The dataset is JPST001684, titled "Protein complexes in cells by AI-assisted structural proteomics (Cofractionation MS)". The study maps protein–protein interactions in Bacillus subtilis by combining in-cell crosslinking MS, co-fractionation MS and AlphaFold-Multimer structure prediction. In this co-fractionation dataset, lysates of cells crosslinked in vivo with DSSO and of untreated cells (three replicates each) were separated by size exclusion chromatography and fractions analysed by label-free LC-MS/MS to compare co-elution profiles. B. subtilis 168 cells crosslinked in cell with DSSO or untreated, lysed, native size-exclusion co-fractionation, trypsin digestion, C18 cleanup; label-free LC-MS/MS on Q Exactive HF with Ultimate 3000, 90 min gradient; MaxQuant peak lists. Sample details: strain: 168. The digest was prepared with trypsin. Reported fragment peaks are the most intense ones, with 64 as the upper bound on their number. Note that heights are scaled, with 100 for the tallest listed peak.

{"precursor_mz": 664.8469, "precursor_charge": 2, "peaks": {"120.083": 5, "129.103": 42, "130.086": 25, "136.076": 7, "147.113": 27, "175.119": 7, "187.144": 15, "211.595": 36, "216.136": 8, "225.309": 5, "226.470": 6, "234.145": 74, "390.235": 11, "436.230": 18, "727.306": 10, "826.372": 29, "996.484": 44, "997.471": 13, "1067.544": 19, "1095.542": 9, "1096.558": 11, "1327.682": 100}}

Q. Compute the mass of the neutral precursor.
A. 1327.679 Da, obtained as 2 × (m/z − 1.00728).

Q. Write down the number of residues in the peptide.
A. 11 residues in total.

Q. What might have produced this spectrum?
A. RDYYEVLGVSK, probability 99%

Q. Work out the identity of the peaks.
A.
ion	m/z
y1-H2O	129.103
y1-NH3	130.086
Y immonium	136.076
y1	147.113
y2-H2O	216.136
y2	234.145
y4	390.235
b5	727.306
b6	826.372
b8	996.484
b9	1095.542